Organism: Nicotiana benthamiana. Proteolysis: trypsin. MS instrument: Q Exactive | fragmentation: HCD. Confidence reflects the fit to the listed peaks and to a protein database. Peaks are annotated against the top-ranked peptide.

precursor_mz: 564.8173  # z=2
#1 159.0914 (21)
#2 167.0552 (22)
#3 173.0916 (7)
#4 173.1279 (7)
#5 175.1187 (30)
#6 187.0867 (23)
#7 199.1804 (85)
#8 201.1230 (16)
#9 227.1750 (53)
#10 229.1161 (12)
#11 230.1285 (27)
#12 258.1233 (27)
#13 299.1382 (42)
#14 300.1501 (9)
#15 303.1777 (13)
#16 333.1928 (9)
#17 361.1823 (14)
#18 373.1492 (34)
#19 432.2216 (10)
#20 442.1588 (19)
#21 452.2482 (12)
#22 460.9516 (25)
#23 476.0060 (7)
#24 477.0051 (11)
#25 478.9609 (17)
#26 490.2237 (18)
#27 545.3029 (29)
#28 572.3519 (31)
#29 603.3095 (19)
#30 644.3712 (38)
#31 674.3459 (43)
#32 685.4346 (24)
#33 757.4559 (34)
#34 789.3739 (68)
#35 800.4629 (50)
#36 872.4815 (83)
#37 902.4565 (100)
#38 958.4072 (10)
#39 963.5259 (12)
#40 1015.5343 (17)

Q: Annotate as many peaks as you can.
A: 175.1187 y1, 199.1804 a2, 227.1750 b2, 361.1823 y3, 490.2237 y4, 603.3095 y5, 674.3459 y6, 789.3739 y7, 902.4565 y8, 1015.5343 y9

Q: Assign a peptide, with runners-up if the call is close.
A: LLLDAIEGER
ID confidence: near certain
Lower-ranked matches: none
Further peaks fit a co-eluting peptide: AWDLVIEQR (2+), giving 258.1233 b2, 303.1777 y2, 373.1492 b3, 432.2216 y3, 545.3029 y4, 644.3712 y5, 757.4559 y6, 872.4815 y7